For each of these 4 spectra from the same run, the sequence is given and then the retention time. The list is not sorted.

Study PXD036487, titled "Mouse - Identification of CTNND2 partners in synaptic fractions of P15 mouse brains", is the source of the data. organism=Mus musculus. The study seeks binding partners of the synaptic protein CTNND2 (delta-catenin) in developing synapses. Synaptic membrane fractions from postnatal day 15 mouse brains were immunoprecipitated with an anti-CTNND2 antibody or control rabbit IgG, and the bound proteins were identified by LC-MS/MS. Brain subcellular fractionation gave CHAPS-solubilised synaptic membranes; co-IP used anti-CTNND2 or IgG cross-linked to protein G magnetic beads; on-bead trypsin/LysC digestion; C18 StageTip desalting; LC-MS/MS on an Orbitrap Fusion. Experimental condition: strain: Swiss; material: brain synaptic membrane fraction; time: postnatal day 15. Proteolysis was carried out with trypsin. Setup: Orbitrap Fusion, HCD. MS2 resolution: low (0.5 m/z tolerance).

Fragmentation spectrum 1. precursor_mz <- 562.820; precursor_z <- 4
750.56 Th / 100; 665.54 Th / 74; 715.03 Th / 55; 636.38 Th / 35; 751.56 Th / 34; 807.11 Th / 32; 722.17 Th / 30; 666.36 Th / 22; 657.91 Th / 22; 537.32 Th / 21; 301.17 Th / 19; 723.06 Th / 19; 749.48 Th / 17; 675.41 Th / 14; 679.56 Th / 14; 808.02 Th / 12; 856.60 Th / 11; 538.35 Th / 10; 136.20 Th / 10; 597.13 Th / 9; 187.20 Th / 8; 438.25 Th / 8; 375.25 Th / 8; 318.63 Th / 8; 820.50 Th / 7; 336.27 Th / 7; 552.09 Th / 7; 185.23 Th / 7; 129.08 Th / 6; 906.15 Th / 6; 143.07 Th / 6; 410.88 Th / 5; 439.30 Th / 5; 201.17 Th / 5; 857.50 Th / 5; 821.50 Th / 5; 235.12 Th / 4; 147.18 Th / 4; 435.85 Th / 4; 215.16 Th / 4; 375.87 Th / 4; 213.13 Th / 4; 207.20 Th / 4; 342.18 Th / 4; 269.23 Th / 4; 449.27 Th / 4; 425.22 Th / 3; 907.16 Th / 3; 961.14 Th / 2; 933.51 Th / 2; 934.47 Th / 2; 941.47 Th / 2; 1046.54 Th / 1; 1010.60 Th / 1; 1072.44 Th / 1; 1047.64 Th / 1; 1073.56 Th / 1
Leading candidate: VRGVDRTPYLGDVAIVVHPGK
Probability correct: 0.99
Peak annotations:
750.56 Th / 100 "b14++"; 665.54 Th / 74 "b12++"; 715.03 Th / 55 "b13++"; 636.38 Th / 35 "y6"; 751.56 Th / 34 "?"; 807.11 Th / 32 "b15++"; 722.17 Th / 30 "?"; 666.36 Th / 22 "?"; 657.91 Th / 22 "?"; 537.32 Th / 21 "y5"; 301.17 Th / 19 "y3"; 723.06 Th / 19 "?"; 749.48 Th / 17 "y7"; 675.41 Th / 14 "y13-H2O++"; 679.56 Th / 14 "?"; 808.02 Th / 12 "?"; 856.60 Th / 11 "b16++"; 538.35 Th / 10 "y5 isotope"; 136.20 Th / 10 "immonium Y"; 597.13 Th / 9 "?"; 187.20 Th / 8 "y2-NH3"; 438.25 Th / 8 "y4"; 375.25 Th / 8 "y7++"; 318.63 Th / 8 "?"; 820.50 Th / 7 "y8"; 336.27 Th / 7 "?"; 552.09 Th / 7 "?"; 185.23 Th / 7 "?"; 129.08 Th / 6 "?"; 906.15 Th / 6 "b17++"; 143.07 Th / 6 "?"; 410.88 Th / 5 "y8++"; 439.30 Th / 5 "?"; 201.17 Th / 5 "?"; 857.50 Th / 5 "?"; 821.50 Th / 5 "y8 isotope"; 235.12 Th / 4 "?"; 147.18 Th / 4 "y1"; 435.85 Th / 4 "?"; 215.16 Th / 4 "?"; 375.87 Th / 4 "?"; 213.13 Th / 4 "?"; 207.20 Th / 4 "?"; 342.18 Th / 4 "b6++"; 269.23 Th / 4 "y5++"; 449.27 Th / 4 "?"; 425.22 Th / 3 "?"; 907.16 Th / 3 "?"; 961.14 Th / 2 "?"; 933.51 Th / 2 "?"; 934.47 Th / 2 "?"; 941.47 Th / 2 "?"; 1046.54 Th / 1 "?"; 1010.60 Th / 1 "?"; 1072.44 Th / 1 "?"; 1047.64 Th / 1 "?"; 1073.56 Th / 1 "?"
RT (min): 50.0

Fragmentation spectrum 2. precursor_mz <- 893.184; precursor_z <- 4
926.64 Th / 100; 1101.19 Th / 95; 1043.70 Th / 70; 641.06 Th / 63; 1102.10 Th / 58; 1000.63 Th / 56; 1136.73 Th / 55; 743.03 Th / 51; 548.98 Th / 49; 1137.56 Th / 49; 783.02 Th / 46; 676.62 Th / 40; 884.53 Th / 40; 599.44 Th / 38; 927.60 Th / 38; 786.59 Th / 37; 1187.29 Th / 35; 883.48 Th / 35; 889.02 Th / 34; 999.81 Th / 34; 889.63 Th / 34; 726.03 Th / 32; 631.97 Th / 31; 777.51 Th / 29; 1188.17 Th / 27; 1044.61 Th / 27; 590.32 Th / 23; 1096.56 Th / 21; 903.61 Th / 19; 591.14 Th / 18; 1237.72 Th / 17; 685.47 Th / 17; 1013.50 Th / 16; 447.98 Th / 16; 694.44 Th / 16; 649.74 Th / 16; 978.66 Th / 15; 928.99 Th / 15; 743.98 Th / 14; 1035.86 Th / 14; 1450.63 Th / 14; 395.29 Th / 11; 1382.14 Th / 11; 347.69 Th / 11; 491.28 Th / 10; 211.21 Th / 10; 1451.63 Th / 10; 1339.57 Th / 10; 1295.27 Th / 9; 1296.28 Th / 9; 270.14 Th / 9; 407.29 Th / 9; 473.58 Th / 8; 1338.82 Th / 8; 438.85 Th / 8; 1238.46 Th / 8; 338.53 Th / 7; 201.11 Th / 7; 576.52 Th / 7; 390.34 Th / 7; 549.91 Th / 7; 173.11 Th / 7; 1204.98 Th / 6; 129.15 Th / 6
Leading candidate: RLHSLSISSDTTADSFSSLNPEEQEALYMKGR
Probability correct: 0.99
Peak annotations:
926.64 Th / 100 "y16++"; 1101.19 Th / 95 "y19++"; 1043.70 Th / 70 "y18++"; 641.06 Th / 63 "?"; 1102.10 Th / 58 "?"; 1000.63 Th / 56 "?"; 1136.73 Th / 55 "y20++"; 743.03 Th / 51 "b14++"; 548.98 Th / 49 "b10++"; 1137.56 Th / 49 "?"; 783.02 Th / 46 "b22+++ or y13++"; 676.62 Th / 40 "?"; 884.53 Th / 40 "?"; 599.44 Th / 38 "b11++"; 927.60 Th / 38 "?"; 786.59 Th / 37 "b15++"; 1187.29 Th / 35 "y21++"; 883.48 Th / 35 "?"; 889.02 Th / 34 "parent-H2O++++"; 999.81 Th / 34 "y17++"; 889.63 Th / 34 "?"; 726.03 Th / 32 "y12++"; 631.97 Th / 31 "b18+++"; 777.51 Th / 29 "?"; 1188.17 Th / 27 "?"; 1044.61 Th / 27 "?"; 590.32 Th / 23 "b5-NH3 or b11-H2O++"; 1096.56 Th / 21 "b10"; 903.61 Th / 19 "b17++"; 591.14 Th / 18 "?"; 1237.72 Th / 17 "y22++"; 685.47 Th / 17 "b13++"; 1013.50 Th / 16 "?"; 447.98 Th / 16 "b8++"; 694.44 Th / 16 "b6"; 649.74 Th / 16 "b12++"; 978.66 Th / 15 "?"; 928.99 Th / 15 "?"; 743.98 Th / 14 "?"; 1035.86 Th / 14 "?"; 1450.63 Th / 14 "y12"; 395.29 Th / 11 "?"; 1382.14 Th / 11 "y25++"; 347.69 Th / 11 "b6++"; 491.28 Th / 10 "y4"; 211.21 Th / 10 "?"; 1451.63 Th / 10 "y12 isotope"; 1339.57 Th / 10 "?"; 1295.27 Th / 9 "y23++"; 1296.28 Th / 9 "?"; 270.14 Th / 9 "b2"; 407.29 Th / 9 "b3"; 473.58 Th / 8 "?"; 1338.82 Th / 8 "y24++"; 438.85 Th / 8 "?"; 1238.46 Th / 8 "b23++"; 338.53 Th / 7 "?"; 201.11 Th / 7 "?"; 576.52 Th / 7 "?"; 390.34 Th / 7 "b3-NH3"; 549.91 Th / 7 "?"; 173.11 Th / 7 "?"; 1204.98 Th / 6 "?"; 129.15 Th / 6 "a1"
RT (min): 62.9

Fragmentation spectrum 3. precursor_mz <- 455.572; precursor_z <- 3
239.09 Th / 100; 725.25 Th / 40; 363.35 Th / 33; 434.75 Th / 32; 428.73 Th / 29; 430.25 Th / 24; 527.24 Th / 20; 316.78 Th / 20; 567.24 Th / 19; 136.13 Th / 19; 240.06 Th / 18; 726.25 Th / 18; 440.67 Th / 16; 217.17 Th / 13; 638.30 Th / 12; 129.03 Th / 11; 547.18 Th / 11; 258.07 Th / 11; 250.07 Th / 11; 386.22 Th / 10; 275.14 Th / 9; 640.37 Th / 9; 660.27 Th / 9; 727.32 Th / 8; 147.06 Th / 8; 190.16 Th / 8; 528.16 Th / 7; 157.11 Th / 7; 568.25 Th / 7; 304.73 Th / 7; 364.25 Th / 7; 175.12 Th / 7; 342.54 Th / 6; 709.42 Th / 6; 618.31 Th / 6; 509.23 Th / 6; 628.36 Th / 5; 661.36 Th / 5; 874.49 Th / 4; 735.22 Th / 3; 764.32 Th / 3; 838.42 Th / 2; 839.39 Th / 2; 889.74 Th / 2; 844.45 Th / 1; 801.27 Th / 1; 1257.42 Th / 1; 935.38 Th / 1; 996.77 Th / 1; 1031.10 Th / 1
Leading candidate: KDVSPLSAYEQK
Probability correct: 0.99
Peak annotations:
239.09 Th / 100 "?"; 725.25 Th / 40 "y6"; 363.35 Th / 33 "y6++"; 434.75 Th / 32 "?"; 428.73 Th / 29 "?"; 430.25 Th / 24 "b4"; 527.24 Th / 20 "b5"; 316.78 Th / 20 "?"; 567.24 Th / 19 "y4"; 136.13 Th / 19 "immonium Y"; 240.06 Th / 18 "?"; 726.25 Th / 18 "y6 isotope"; 440.67 Th / 16 "?"; 217.17 Th / 13 "?"; 638.30 Th / 12 "y5"; 129.03 Th / 11 "y1-H2O"; 547.18 Th / 11 "?"; 258.07 Th / 11 "y2-NH3"; 250.07 Th / 11 "?"; 386.22 Th / 10 "y3-H2O"; 275.14 Th / 9 "y2"; 640.37 Th / 9 "b6"; 660.27 Th / 9 "?"; 727.32 Th / 8 "?"; 147.06 Th / 8 "y1"; 190.16 Th / 8 "?"; 528.16 Th / 7 "b5 isotope"; 157.11 Th / 7 "?"; 568.25 Th / 7 "y4 isotope"; 304.73 Th / 7 "?"; 364.25 Th / 7 "?"; 175.12 Th / 7 "?"; 342.54 Th / 6 "?"; 709.42 Th / 6 "b7-H2O"; 618.31 Th / 6 "?"; 509.23 Th / 6 "b5-H2O"; 628.36 Th / 5 "?"; 661.36 Th / 5 "?"; 874.49 Th / 4 "?"; 735.22 Th / 3 "?"; 764.32 Th / 3 "?"; 838.42 Th / 2 "y7"; 839.39 Th / 2 "?"; 889.74 Th / 2 "?"; 844.45 Th / 1 "?"; 801.27 Th / 1 "?"; 1257.42 Th / 1 "?"; 935.38 Th / 1 "y8"; 996.77 Th / 1 "?"; 1031.10 Th / 1 "?"
RT (min): 30.2

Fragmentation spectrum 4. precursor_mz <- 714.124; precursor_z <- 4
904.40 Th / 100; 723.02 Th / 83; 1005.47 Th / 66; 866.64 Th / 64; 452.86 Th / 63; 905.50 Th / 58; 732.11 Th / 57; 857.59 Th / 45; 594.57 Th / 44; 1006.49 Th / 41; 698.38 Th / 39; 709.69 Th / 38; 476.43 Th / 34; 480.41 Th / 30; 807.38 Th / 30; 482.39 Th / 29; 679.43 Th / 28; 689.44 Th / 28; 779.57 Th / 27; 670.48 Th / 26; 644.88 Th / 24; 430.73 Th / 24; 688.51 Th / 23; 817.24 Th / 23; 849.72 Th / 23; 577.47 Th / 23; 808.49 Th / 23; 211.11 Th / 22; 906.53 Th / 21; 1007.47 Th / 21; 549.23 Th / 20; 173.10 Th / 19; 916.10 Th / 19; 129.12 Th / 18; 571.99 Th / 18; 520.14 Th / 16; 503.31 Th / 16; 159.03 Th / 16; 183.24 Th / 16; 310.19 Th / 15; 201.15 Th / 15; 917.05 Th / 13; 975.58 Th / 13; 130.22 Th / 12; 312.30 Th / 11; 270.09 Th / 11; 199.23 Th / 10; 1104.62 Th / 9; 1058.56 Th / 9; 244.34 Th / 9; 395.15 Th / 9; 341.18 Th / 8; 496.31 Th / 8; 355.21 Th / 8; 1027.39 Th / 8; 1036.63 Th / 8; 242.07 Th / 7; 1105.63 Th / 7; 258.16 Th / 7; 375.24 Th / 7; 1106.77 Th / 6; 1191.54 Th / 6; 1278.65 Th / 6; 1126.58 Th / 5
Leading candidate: IGLRHPDAVVETSSLSSVTPPDVWYK
Probability correct: 0.99
Peak annotations:
904.40 Th / 100 "y7"; 723.02 Th / 83 "b14-H2O++"; 1005.47 Th / 66 "y8"; 866.64 Th / 64 "b17-H2O++"; 452.86 Th / 63 "y7++"; 905.50 Th / 58 "y7 isotope"; 732.11 Th / 57 "b14++"; 857.59 Th / 45 "y23+++"; 594.57 Th / 44 "b11++"; 1006.49 Th / 41 "y8 isotope"; 698.38 Th / 39 "?"; 709.69 Th / 38 "parent-H2O++++"; 476.43 Th / 34 "?"; 480.41 Th / 30 "b9++"; 807.38 Th / 30 "y6"; 482.39 Th / 29 "?"; 679.43 Th / 28 "b13-H2O++"; 689.44 Th / 28 "?"; 779.57 Th / 27 "b15-H2O++"; 670.48 Th / 26 "?"; 644.88 Th / 24 "b12++ or b19-H2O+++"; 430.73 Th / 24 "b8++"; 688.51 Th / 23 "b13++"; 817.24 Th / 23 "?"; 849.72 Th / 23 "?"; 577.47 Th / 23 "b5"; 808.49 Th / 23 "?"; 211.11 Th / 22 "?"; 906.53 Th / 21 "?"; 1007.47 Th / 21 "?"; 549.23 Th / 20 "?"; 173.10 Th / 19 "?"; 916.10 Th / 19 "b18-H2O++"; 129.12 Th / 18 "y1-H2O"; 571.99 Th / 18 "?"; 520.14 Th / 16 "?"; 503.31 Th / 16 "y8++"; 159.03 Th / 16 "immonium W"; 183.24 Th / 16 "?"; 310.19 Th / 15 "y2"; 201.15 Th / 15 "?"; 917.05 Th / 13 "?"; 975.58 Th / 13 "b19++"; 130.22 Th / 12 "?"; 312.30 Th / 11 "?"; 270.09 Th / 11 "?"; 199.23 Th / 10 "?"; 1104.62 Th / 9 "y9"; 1058.56 Th / 9 "b10"; 244.34 Th / 9 "?"; 395.15 Th / 9 "b7++"; 341.18 Th / 8 "?"; 496.31 Th / 8 "y3"; 355.21 Th / 8 "?"; 1027.39 Th / 8 "?"; 1036.63 Th / 8 "?"; 242.07 Th / 7 "?"; 1105.63 Th / 7 "y9 isotope"; 258.16 Th / 7 "?"; 375.24 Th / 7 "?"; 1106.77 Th / 6 "?"; 1191.54 Th / 6 "y10"; 1278.65 Th / 6 "y11"; 1126.58 Th / 5 "?"
RT (min): 70.7